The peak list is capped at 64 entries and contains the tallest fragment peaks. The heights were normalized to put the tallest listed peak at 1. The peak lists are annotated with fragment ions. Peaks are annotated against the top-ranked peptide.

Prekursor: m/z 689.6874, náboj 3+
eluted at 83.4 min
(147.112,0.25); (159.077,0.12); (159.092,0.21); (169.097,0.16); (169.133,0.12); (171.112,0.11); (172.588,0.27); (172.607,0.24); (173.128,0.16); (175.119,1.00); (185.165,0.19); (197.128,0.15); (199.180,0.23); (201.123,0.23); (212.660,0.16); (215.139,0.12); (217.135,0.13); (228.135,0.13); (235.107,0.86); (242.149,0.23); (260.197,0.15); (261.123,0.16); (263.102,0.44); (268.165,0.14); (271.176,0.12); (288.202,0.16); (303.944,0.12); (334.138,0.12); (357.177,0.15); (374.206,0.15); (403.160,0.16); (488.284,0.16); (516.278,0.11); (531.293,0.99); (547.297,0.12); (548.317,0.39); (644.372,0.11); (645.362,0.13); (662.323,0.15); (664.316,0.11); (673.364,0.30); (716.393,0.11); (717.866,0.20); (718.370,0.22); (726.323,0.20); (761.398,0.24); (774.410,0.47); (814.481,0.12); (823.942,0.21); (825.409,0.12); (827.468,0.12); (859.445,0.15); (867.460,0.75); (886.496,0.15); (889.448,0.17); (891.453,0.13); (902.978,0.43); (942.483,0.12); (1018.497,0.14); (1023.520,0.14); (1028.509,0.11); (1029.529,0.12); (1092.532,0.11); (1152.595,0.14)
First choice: unassigned

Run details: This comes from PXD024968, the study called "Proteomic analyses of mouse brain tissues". The biological material was derived from Mus musculus. For digestion, trypsin was used. Instrument: Q Exactive HF; fragmentation: HCD.